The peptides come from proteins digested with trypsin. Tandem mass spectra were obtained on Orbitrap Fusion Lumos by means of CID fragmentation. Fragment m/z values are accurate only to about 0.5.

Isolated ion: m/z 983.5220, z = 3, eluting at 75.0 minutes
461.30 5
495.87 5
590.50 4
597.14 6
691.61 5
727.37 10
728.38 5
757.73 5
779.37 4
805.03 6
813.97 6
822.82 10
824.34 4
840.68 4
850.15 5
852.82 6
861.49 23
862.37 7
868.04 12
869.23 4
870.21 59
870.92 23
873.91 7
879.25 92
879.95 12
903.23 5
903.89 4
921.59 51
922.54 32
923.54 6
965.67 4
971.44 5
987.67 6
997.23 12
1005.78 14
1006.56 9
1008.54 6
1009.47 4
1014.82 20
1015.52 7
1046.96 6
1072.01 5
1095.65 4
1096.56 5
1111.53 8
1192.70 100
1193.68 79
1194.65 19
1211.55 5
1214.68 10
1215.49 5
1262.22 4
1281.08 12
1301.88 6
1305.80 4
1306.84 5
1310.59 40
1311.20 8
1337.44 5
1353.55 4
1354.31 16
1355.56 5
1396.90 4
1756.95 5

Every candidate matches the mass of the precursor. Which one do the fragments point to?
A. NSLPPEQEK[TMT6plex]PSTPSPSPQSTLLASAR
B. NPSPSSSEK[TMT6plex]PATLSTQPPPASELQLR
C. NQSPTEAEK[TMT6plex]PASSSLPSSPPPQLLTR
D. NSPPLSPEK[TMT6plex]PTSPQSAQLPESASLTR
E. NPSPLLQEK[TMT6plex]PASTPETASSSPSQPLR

C, which is NQSPTEAEK[TMT6plex]PASSSLPSSPPPQLLTR. b and y ions matched: 1 for A, 3 for B, 26 for C, 4 for D and 1 for E.

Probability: 0.99
Interpreted peaks:
  461.30 y8²⁺
  727.37 y6
  728.38 b7
  822.82 b14²⁺
  868.04 y17²⁺
  870.21 b15-H2O²⁺
  870.92 b15-NH3²⁺
  879.25 b15²⁺
  921.59 y8
  922.54 y8 isotope
  1005.78 b18-H2O²⁺
  1008.54 y9
  1009.47 y9 isotope
  1014.82 b18²⁺
  1095.65 y10
  1111.53 b20²⁺ or y19²⁺
  1192.70 y11
  1193.68 y11 isotope
  1214.68 b9
  1215.49 b9 isotope
  1281.08 b23²⁺
  1305.80 y12
  1310.59 y23²⁺
  1337.44 b24²⁺
  1756.95 b15